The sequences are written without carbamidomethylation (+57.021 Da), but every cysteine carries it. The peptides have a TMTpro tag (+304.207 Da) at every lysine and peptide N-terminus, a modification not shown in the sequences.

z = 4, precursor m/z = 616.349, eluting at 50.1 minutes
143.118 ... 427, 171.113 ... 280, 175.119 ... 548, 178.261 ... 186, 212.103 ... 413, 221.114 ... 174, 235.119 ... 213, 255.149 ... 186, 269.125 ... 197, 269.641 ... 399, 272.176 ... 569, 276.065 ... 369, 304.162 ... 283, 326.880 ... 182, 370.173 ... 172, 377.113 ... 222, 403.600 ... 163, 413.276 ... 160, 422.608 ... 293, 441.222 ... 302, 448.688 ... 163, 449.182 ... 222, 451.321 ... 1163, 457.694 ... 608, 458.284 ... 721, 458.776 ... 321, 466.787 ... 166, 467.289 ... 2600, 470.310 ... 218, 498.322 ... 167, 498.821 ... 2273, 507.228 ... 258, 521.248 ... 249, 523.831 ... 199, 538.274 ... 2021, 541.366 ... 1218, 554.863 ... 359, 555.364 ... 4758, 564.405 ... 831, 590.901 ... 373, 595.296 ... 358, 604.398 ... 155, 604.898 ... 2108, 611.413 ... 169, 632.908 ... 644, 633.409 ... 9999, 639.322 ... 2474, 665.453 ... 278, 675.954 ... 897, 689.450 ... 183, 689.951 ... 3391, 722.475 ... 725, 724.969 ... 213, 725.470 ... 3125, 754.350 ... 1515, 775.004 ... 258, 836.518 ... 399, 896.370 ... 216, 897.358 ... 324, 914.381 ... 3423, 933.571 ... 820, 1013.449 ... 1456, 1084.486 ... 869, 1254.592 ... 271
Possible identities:
- KTTGLVGLAVCDTPHER (confident, 99%)
Modifications: only the fixed ones | Calculated mass: 2461.3608 Da | Cleavages seen: 14 of 16 | Protein's organism: Mus musculus | Observed mass: 2461.367 Da | Stretches of unproven order: K1-T3
Annotated peaks: GL-CO internal (143.118), GL internal (171.113), y1 (175.119), y3²⁺ (221.114), PH internal (235.119), y4²⁺ (269.641), CD internal (276.065), y2 (304.162), CDT internal (377.113), y3 (441.222), y7-H2O²⁺ (448.688), y7-NH3²⁺ (449.182), y7²⁺ (457.694), b3²⁺ (470.310), b4²⁺ (498.821), y8²⁺ (507.228), y4-NH3 (521.248), y4 (538.274), b5²⁺ (555.364), b6²⁺ (604.898), b7²⁺ (633.409), y5 (639.322), b8²⁺ (689.951), b9²⁺ (725.470), y6 (754.350), b10²⁺ (775.004), y7-H2O (896.370), y7-NH3 (897.358), y7 (914.381), y8 (1013.449), y9 (1084.486), y11 (1254.592)

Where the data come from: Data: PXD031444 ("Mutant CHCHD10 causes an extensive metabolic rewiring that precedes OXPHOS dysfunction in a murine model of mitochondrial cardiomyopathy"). Sample origin: Mus musculus. Conditions of this sample: material: heart. Proteolytic enzyme: trypsin. Spectra were acquired by HCD fragmentation; the instrument was Orbitrap Fusion Lumos.